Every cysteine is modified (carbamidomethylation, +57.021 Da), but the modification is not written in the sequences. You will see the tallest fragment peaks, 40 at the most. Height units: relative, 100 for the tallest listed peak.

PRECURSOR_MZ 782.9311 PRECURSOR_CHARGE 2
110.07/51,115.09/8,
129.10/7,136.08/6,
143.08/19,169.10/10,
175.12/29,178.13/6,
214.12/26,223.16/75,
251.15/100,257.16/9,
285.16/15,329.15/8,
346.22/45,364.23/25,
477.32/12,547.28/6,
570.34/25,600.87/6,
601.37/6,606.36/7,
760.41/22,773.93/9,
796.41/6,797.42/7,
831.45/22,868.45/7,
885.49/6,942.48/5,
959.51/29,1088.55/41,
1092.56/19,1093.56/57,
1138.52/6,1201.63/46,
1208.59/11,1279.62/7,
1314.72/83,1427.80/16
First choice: HLLLEQAGSGWVVR, very strong
Chemical formula: C71H113N21O19
Precursor error: -2.9 ppm
Explained intensity: 71%
Bond coverage: 8 of 13
Organism: Frankia alni
Order not shown by the fragments: G8-V13
Fragment ions: 175.12 is y1; 760.41 is y7; 831.45 is y8; 959.51 is y9; 1088.55 is y10; 1201.63 is y11; 1314.72 is y12; 1427.80 is y13; 251.15 is b2; 364.23 is b3; 477.32 is b4; 606.36 is b5; 257.16 is y2-NH3; 942.48 is y9-NH3; 346.22 is b3-H2O; 223.16 is a2; 773.93 is parent-H2O 2+; 329.15 is int(EQA); 110.07 is immonium H

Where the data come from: The biological material was derived from Frankia alni ACN14a. Digestion enzyme: trypsin. Data were collected on Q Exactive.